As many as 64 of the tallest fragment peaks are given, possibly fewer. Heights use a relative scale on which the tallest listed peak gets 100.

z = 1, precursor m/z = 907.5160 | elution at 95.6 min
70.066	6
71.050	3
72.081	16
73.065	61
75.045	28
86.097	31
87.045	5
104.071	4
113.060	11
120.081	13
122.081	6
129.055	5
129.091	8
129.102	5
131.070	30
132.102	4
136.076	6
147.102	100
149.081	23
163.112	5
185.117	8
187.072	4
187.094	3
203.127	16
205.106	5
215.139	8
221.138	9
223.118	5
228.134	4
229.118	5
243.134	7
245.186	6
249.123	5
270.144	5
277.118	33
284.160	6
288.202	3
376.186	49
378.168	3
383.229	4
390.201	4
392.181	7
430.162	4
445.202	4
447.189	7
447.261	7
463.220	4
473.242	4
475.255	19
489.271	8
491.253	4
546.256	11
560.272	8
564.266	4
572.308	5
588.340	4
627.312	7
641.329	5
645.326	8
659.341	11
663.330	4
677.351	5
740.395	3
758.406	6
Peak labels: y1 at 132.102, y2 at 245.186, b2 at 277.118, b3 at 376.186, b4 at 475.255, b6 at 663.330, b6-H2O at 645.326, b7-H2O at 758.406, a2 at 249.123, a4 at 447.261, immonium V at 72.081, immonium L/I at 86.097, immonium F at 120.081
Best hit: FEVVSTLI
Conf.: 99%
Lower-ranked matches: n/a
Modified residues: none; Monoisotopic mass: 906.5062 Da; Share of listed intensity explained: 29%; Protein match: Protein YIPF4 (YIPF4, Q9BSR8); Species: Homo sapiens; Observed mass: 906.509 Da

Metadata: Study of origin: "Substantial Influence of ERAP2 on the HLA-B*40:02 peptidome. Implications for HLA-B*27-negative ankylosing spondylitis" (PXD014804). Organism: Homo sapiens. The sample: strain: HMy2.C1R transfected with HLA-B*40:02; material: B lymphoblastoid cells; extract: HLA class I-bound peptides (W6/32 immunoaffinity, acid elution). These peptides were analyzed without prior protease digestion. Spectra were acquired by HCD fragmentation; the instrument was Q Exactive.